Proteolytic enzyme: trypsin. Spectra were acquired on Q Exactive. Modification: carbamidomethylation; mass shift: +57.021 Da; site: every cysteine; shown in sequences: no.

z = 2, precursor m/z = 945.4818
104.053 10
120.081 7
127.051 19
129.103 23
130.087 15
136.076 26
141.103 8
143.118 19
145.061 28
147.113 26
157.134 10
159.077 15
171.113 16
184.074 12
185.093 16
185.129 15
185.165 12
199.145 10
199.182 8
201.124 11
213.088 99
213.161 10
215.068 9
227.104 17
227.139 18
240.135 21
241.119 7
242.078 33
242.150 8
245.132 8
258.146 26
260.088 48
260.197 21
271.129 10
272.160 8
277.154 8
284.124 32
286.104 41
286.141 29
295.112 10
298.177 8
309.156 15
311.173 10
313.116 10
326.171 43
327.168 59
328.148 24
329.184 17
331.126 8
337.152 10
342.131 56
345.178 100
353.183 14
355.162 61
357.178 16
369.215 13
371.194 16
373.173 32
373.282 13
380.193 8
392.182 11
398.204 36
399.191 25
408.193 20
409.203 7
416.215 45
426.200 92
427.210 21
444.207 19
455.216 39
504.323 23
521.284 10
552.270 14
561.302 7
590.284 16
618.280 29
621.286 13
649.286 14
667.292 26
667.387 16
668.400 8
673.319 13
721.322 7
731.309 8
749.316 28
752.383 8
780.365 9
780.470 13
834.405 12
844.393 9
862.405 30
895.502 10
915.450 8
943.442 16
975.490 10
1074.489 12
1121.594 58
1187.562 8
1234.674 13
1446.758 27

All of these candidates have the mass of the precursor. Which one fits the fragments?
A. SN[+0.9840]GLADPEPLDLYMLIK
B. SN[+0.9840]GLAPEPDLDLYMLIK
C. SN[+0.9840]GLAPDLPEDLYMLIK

SN[+0.9840]GLAPDLPEDLYMLIK (C). Looking at matched b and y ions, we get 12 for A, 11 for B and 14 for C.

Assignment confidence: 98%
Fragment assignments:
| m/z | ion |
|---|---|
| 147.113 | y1 |
| 260.197 | y2 |
| 373.282 | y3 |
| 504.323 | y4 |
| 667.387 | y5 |
| 780.470 | y6 |
| 895.502 | y7 |
| 1121.594 | y9 |
| 561.302 | y9++ |
| 1234.674 | y10 |
| 1446.758 | y12 |
| 260.088 | b3 |
| 373.173 | b4 |
| 444.207 | b5 |
| 129.103 | y1-H2O |
| 130.087 | y1-NH3 |
| 242.078 | b3-H2O |
| 355.162 | b4-H2O |
| 426.200 | b5-H2O |
| 345.178 | a4 |
| 416.215 | a5 |
| 242.150 | internal GLA |
| 284.124 | internal APD |
| 286.141 | internal N[+0.9840]GL |
| 326.171 | internal PDL |
| 342.131 | internal PED |
| 357.178 | internal N[+0.9840]GLA |
| 392.182 | internal DLY |
| 408.193 | internal LYM |
| 455.216 | internal DLPE |
| 521.284 | internal LYML |
| 552.270 | internal PDLPE |
| 618.280 | internal PEDLY |
| 667.292 | internal PDLPED |
| 749.316 | internal PEDLYM |
| 104.053 | M immonium |
| 136.076 | Y immonium |